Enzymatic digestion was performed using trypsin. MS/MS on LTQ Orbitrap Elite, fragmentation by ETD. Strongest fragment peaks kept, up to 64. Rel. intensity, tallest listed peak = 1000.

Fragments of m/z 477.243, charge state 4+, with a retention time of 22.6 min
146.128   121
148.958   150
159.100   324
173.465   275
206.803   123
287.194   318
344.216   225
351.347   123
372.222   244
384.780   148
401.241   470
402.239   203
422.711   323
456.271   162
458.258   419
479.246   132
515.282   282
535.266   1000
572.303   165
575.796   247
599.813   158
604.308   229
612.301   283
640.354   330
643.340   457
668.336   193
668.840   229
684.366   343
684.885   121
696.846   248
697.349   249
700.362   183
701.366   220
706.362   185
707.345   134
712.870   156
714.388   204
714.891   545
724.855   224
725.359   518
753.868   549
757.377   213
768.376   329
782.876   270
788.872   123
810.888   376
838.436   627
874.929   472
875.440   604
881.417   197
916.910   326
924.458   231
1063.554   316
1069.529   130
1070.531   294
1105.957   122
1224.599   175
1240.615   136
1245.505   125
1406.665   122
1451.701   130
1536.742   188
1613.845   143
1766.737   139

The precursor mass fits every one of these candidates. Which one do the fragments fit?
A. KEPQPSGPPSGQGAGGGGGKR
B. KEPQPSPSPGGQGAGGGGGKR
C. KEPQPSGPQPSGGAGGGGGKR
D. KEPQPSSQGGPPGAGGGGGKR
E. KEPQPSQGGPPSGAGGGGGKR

Answer: C (KEPQPSGPQPSGGAGGGGGKR).

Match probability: 99%
Peak identities: 535.266: z13 2+; 838.436: c8; 753.868: c17 2+; 725.359: c16 2+; 874.929: c20 2+; 401.241: z4; 643.340: z8; 458.258: z5; 810.888: c19 2+; 684.366: c6; 768.376: z18 2+; 159.100: z1; 422.711: z11 2+; 287.194: z2; 1063.554: c10; 1070.531: z13+H; 612.301: z15 2+; 515.282: z6; 697.349: c15 2+ M+1; 696.846: c15 2+; 575.796: c11 2+; 372.222: c3; 668.840: c14 2+ M+1; 604.308: c12 2+; 344.216: z3; 701.366: z9+H; 757.377: z10; 881.417: z20 2+; 668.336: c14 2+; 1536.742: z18+H; 700.362: z9; 572.303: z7; 1069.529: z13; 146.128: c1